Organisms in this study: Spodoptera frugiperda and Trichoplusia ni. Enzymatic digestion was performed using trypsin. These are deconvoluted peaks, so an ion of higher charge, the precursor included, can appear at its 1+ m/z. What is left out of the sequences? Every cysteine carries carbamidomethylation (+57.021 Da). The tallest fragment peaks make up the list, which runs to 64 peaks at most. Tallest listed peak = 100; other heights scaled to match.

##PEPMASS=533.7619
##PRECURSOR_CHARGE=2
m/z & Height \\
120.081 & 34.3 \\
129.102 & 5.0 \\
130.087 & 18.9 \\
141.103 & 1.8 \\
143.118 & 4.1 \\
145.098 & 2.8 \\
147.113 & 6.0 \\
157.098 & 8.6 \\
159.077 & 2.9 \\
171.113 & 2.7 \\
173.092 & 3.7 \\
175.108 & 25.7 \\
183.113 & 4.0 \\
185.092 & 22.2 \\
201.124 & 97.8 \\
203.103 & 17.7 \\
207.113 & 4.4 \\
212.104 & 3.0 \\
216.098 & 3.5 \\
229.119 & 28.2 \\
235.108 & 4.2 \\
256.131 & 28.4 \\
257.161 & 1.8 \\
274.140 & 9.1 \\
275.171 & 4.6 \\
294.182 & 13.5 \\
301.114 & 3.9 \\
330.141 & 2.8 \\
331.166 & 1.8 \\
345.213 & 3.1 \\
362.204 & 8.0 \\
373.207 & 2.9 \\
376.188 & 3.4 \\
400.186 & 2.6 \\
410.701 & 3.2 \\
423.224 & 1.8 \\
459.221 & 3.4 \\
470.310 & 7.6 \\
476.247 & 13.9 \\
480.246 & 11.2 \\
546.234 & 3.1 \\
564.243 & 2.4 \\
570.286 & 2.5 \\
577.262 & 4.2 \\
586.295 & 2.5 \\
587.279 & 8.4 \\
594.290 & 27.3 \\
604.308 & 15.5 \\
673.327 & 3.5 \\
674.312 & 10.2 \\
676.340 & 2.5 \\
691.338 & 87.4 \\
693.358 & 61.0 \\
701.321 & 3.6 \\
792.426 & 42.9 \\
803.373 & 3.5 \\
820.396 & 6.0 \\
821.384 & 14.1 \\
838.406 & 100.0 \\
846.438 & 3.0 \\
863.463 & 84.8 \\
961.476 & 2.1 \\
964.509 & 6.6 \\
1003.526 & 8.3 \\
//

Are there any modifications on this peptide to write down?
Negative.

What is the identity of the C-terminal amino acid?
K (lysine).

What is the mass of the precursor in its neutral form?
1065.509 Da, i.e. (m/z − 1.00728) × 2.

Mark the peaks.
imm(F) = 120.081; y1-H2O = 129.102; y1-NH3 = 130.087; y1 = 147.113; a2 = 201.124; internal FS-CO = 207.113; internal SQ = 216.098; b2 = 229.119; internal FS = 235.108; y2-H2O = 257.161; y2 = 275.171; internal SQN = 330.141; y3 = 362.204; b3 = 376.188; y7-H2O++ = 410.701; y4-NH3 = 459.221; y4 = 476.247; y5-H2O = 586.295; y5-NH3 = 587.279; y5 = 604.308; y6-H2O = 673.327; y6-NH3 = 674.312; y6 = 691.338; y7-H2O = 820.396; y7-NH3 = 821.384; y7 = 838.406

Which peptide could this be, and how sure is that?
DLFSQNSQK
Confidence: almost certain, 99%

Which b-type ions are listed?
b2 and b3.

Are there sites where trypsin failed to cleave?
Missed sites: 0.

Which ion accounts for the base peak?
The ion y7 accounts for m/z 838.406: the last 7 residues (FSQNSQK), charge 1+.